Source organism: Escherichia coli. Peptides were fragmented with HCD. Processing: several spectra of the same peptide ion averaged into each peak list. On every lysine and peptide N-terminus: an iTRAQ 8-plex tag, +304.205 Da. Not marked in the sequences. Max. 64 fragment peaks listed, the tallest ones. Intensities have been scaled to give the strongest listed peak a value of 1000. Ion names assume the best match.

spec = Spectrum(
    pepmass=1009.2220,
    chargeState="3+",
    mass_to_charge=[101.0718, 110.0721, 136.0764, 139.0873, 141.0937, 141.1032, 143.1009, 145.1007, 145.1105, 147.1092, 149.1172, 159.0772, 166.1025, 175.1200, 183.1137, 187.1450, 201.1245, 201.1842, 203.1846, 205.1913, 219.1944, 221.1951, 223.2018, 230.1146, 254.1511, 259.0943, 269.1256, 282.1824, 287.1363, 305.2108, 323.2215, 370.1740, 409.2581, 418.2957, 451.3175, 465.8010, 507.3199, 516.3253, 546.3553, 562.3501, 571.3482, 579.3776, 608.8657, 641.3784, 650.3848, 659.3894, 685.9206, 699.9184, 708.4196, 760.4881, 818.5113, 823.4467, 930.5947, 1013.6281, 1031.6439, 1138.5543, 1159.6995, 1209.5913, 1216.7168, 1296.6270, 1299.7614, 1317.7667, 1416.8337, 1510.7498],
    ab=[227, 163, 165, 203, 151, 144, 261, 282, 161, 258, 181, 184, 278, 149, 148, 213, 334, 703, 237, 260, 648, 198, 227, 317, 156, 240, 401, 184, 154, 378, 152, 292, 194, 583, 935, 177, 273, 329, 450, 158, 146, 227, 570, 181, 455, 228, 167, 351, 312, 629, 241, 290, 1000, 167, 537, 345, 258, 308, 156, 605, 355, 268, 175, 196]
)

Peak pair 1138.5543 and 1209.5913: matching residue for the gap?
The difference is 71.0370, which corresponds to alanine (A), residue mass 71.0371.

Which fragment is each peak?
451.3175 y1
579.3776 y2
708.4196 y3
823.4467 y4
1138.5543 y7
1209.5913 y8
1296.6270 y9
1510.7498 y11
418.2957 b1
546.3553 b2
760.4881 b4
930.5947 b6
1031.6439 b7
1159.6995 b8
1216.7168 b9
1317.7667 b10
1416.8337 b11
562.3501 y2-NH3
1013.6281 b7-H2O
1299.7614 b10-H2O
159.0772 internal-GT
183.1137 internal-TV-H2O
201.1245 internal-TV
230.1146 internal-QT
269.1256 internal-TQG-H2O
287.1363 internal-TQG
101.0718 imm Q
305.2108 cleaved tag

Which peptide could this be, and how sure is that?
- LQTLGLTQGTVVTISAEGEDEQK: 0.99

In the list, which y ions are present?
y1, y2, y3, y4, y7, y8, y9 and y11.

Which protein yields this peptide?
Phosphocarrier protein HPr (ptsH, P0AA04), residues 50 to 72.